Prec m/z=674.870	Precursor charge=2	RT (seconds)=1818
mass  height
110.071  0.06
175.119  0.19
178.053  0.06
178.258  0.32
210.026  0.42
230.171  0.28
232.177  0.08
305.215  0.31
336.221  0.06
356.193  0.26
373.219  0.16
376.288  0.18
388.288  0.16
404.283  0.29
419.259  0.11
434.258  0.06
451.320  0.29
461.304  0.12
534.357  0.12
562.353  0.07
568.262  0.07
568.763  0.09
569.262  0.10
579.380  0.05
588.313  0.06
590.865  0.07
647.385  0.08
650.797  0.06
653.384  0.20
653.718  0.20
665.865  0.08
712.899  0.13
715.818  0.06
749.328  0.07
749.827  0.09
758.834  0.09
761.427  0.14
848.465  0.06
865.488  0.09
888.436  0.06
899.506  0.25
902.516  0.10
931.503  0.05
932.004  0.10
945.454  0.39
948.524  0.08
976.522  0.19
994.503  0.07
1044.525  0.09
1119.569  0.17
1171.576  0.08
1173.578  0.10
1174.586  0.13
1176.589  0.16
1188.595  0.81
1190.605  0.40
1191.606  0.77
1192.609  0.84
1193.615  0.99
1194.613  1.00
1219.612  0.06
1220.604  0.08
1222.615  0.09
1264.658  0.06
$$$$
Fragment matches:
ion	m/z
y1	175.119
y3	373.219
y5	588.313
y7	888.436
y8	945.454
b1	404.283
b2	461.304
b3	647.385
b4	761.427
b5	848.465
b6	976.522
y3-NH3	356.193
a1	376.288
a6	948.524
precursor-H2O^2	665.865
whole tag	305.215
Candidate sequences:
1. (+304.21)-VGWNSQPTR (prob. 0.99)
Modifications: a TMTpro tag on the N-terminus; Formula: C53[13C]7H94N16[15N]2O17; Calculated mass: 1347.7220 Da; Bonds covered: 7 of 8; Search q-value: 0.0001; Protein: Isobutyryl-CoA dehydrogenase, mitochondrial (Acad8, Q9D7B6); Position in protein: 234-242; Measured neutral mass: 1347.725 Da; Order not shown by the fragments: P7-T8

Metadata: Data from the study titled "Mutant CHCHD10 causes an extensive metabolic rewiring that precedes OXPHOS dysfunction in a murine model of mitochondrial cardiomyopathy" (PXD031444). Taxonomy: Mus musculus. Sample details: material: heart. The proteins had been digested by trypsin. Spectra were recorded on Orbitrap Fusion Lumos using HCD fragmentation.